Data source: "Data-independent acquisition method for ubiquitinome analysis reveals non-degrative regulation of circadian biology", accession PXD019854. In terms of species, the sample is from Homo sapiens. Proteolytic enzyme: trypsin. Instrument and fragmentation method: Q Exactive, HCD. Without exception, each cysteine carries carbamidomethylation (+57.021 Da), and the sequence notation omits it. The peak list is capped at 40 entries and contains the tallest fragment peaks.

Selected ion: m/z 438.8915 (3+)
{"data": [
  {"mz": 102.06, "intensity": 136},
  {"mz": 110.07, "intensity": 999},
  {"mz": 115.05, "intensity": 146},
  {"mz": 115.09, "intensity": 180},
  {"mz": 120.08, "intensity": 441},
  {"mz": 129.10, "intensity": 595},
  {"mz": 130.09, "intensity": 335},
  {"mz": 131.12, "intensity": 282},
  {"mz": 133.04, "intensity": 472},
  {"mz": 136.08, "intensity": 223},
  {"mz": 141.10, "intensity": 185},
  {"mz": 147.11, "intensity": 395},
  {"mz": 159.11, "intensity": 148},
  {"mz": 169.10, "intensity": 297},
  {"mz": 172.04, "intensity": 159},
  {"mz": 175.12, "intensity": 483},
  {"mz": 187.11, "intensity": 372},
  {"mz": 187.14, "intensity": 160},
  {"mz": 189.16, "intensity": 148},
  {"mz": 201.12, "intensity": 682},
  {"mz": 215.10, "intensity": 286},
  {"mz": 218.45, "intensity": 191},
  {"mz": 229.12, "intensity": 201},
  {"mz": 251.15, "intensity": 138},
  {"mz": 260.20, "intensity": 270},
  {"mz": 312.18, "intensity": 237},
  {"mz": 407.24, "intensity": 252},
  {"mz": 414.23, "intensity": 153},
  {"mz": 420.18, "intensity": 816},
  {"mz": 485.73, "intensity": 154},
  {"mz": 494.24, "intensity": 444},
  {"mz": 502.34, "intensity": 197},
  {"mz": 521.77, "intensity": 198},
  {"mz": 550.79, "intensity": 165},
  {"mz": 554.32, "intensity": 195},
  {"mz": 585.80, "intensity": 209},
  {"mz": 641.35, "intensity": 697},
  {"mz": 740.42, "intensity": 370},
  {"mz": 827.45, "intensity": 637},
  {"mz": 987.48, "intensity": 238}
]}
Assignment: VDLCSVSK(gg)HR - confident, 99%
Molecular formula: C53H91N19O18S
Theoretical neutral mass: 1313.6510 Da
Error: +1.3 ppm
Matched intensity: 53%
Backbone bonds with an ion: 8 of 9
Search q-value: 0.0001
Source protein: Protein WWC2 (WWC2, Q6AWC2)
Protein positions: 786-795
Species: Homo sapiens
Measured neutral mass: 1313.653 Da
Order not shown by the fragments: V1-D2
What each peak is: 110.07 imm. H | 133.04 imm. C(cam) | 175.12 y1 | 187.11 a2 | 201.12 int. DL-CO | 215.10 b2 | 229.12 int. DL | 312.18 y2 | 414.23 y6 2+ | 485.73 y7-NH3 2+ | 494.24 y7 2+ | 550.79 y8 2+ | 554.32 y3 | 641.35 y4 | 740.42 y5 | 827.45 y6 | 987.48 y7